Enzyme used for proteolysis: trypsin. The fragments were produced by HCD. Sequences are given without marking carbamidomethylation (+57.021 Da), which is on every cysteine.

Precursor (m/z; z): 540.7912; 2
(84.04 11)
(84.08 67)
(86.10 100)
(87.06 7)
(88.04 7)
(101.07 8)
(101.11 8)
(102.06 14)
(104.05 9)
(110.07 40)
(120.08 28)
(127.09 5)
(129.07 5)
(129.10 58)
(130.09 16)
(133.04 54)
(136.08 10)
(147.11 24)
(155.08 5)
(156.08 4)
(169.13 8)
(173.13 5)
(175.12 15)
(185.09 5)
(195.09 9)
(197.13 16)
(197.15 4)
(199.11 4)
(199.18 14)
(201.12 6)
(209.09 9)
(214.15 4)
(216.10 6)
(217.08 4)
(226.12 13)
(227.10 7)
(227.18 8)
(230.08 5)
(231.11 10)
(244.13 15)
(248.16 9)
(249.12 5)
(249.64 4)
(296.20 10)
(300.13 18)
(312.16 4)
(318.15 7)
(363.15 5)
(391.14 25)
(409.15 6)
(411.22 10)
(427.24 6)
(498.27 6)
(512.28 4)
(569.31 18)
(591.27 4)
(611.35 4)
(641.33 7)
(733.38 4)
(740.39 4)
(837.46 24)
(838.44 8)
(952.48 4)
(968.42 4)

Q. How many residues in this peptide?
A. 9 amino acid residues.

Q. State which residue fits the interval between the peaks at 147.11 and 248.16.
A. Difference 101.05, in line with threonine (T) (residue mass 101.05).

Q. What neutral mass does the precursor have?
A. Applying (m/z − 1.00728) × 2 yields 1079.568 Da.

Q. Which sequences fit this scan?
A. {"KDPVVMYTK": "99%"}

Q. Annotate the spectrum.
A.
K-NH3 immonium 84.08
D immonium 88.04
a1 101.11
M immonium 104.05
y1-H2O 129.10
y1-NH3 130.09
Y immonium 136.08
y1 147.11
b2-H2O 226.12
b2-NH3 227.10
b2 244.13
y2 248.16
y3 411.22
y5 641.33
y6 740.39
y7 837.46
y8 952.48

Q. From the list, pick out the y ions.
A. y1, y2, y3, y5, y6, y7 and y8.